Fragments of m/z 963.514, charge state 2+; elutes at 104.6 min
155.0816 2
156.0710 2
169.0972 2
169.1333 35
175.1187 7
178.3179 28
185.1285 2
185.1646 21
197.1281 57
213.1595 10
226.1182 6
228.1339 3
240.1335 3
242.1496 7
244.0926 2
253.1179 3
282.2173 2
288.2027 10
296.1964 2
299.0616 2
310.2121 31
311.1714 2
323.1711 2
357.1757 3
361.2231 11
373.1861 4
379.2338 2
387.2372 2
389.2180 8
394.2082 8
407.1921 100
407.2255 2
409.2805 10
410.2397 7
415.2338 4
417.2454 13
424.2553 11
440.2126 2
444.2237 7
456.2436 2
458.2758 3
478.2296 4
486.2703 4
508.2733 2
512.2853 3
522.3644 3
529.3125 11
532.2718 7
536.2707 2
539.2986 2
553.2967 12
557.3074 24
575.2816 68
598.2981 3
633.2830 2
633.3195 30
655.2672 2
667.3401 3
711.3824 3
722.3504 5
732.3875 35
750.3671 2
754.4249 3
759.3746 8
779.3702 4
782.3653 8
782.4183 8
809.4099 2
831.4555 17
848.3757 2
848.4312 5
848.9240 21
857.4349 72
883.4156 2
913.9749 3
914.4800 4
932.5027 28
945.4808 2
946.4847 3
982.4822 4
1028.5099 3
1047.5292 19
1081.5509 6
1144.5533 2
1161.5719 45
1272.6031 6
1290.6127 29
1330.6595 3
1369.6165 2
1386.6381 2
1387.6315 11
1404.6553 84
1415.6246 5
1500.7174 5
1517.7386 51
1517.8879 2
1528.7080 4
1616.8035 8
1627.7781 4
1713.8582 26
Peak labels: y1 = 175.1187; y2 = 288.2027; y3 = 417.2454; y4 = 532.2718; y5 = 633.3195; y6 = 732.3875; y7 = 831.4555; y8 = 932.5027; y9 = 1047.5292; y10 = 1161.5719; y11 = 1290.6127; y12 = 1404.6553; y13 = 1517.7386; y13++ = 759.3746; y14 = 1616.8035; y15 = 1713.8582; y15++ = 857.4349; y16++ = 913.9749; b2 = 213.1595; b3 = 310.2121; b4 = 409.2805; b5 = 522.3644; y10-NH3 = 1144.5533; y11-H2O = 1272.6031; y12-H2O = 1386.6381; y12-NH3 = 1387.6315; y13-NH3 = 1500.7174; y13-H2O++ = 750.3671; y15-H2O++ = 848.4312; y15-NH3++ = 848.9240; a2 = 185.1646; a3 = 282.2173; internal-PV-CO = 169.1333; internal-PV = 197.1281; internal-IN = 228.1339; internal-NE = 244.0926; internal-INE = 357.1757; internal-PVIN = 424.2553; internal-VINE = 456.2436; internal-PVINE = 553.2967; internal-PVINEN = 667.3401; y16++ 13C = 914.4800
Call: VIPVINENDTVVTDEIR (99%)
Elemental formula: C83H140N22O30
Monoisotopic mass: 1925.0106 Da
Intensity explained: 64%
Cleavages seen: 16 of 16
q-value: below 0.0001
Order not fixed by the main ion series: none

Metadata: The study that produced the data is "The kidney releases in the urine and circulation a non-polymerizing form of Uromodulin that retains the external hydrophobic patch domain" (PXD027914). Sample details: organism: Homo sapiens; method: Orbitrap Fusion Lumos, trypsin digest, EThcD. Peptides were produced with trypsin as the protease. Fragmentation technique: HCD.